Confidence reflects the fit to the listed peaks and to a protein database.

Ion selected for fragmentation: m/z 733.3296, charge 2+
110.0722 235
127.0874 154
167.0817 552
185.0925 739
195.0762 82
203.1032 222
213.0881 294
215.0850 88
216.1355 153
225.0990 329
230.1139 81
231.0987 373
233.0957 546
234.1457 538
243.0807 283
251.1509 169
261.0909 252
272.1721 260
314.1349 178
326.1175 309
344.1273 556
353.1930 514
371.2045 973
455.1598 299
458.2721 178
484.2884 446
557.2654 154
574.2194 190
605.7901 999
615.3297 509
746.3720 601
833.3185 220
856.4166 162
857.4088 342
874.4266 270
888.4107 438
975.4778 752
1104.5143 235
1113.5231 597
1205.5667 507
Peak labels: 234.1457 [y2], 371.2045 [y3], 484.2884 [y4], 615.3297 [y5], 746.3720 [y6], 874.4266 [y7], 975.4778 [y8], 1104.5143 [y9], 1205.5667 [y10], 261.0909 [b2], 216.1355 [y2-H2O], 353.1930 [y3-H2O], 856.4166 [y7-H2O], 857.4088 [y7-NH3], 243.0807 [b2-H2O], 344.1273 [b3-H2O], 574.2194 [b5-H2O], 833.3185 [b7-H2O], 233.0957 [a2], 203.1032 [TE-CO internal], 213.0881 [TE-H2O internal], 225.0990 [HS internal], 230.1139 [TQ internal], 231.0987 [TE internal], 251.1509 [IH internal], 110.0722 [imm(H)]
Peptide matches: {"EMTETQMMIHSK": 0.99}
Monoisotopic mass: 1464.6411 Da; Explained intensity: 66%; Source protein: G-protein coupled receptor 183 (GPR183, P32249); Residues: 345-356; Protein's organism: Homo sapiens; Neutral mass: 1464.645 Da

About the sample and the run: The analysed material came from Homo sapiens. Proteins were proteolysed with trypsin. Dissociation method: HCD.